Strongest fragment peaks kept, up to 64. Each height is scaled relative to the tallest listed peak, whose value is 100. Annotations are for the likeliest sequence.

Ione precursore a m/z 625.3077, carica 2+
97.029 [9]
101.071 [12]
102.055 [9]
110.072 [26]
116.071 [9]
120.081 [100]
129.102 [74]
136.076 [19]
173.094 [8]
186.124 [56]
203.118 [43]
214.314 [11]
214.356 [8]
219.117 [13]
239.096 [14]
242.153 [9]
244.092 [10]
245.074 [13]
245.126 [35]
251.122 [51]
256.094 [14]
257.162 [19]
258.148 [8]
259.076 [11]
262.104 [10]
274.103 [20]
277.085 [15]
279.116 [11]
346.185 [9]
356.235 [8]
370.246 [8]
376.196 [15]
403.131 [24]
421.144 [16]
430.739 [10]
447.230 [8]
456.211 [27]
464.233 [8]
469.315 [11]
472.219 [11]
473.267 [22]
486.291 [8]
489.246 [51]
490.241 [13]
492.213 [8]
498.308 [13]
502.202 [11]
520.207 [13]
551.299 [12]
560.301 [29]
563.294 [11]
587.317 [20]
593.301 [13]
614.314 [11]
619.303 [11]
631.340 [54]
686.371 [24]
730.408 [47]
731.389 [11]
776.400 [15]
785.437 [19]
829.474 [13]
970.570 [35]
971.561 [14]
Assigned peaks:
ion	m/z
y2	262.104
y5	560.301
y6	631.340
y7	730.408
y8	829.474
b3	274.103
b4	421.144
b5	520.207
y2-H2O	244.092
y2-NH3	245.074
y6-NH3	614.314
b3-H2O	256.094
b4-H2O	403.131
b5-CH4SO	456.211
b5-H2O	502.202
a5	492.213
int. AGK	257.162
int. KLQ	370.246
Imm-Q	101.071
Imm-E	102.055
Potential peptides:
1) GSEM[+15.9949]VVAGKLQD: 99%
PTMs: oxidation on M4
Elemental formula: C51H88N14O20S
Calculated mass: 1248.6020 Da
Bonds covered: 6 of 11
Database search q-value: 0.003
Source protein: Inter-alpha-trypsin inhibitor heavy chain H4 (ITIH4, Q14624)
Protein positions: 488-499
Species: Homo sapiens
Stretches of unproven order: G1-E3, G8-L10, Q11-D12

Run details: The sample originates from Homo sapiens. Recorded for this sample: material: blood serum; clinical group: healthy; extract: endogenous peptides (below 10 kDa ultrafiltrate, C18 desalted). Take into account that no protease digestion was applied to these peptides. Recorded on Q Exactive HF.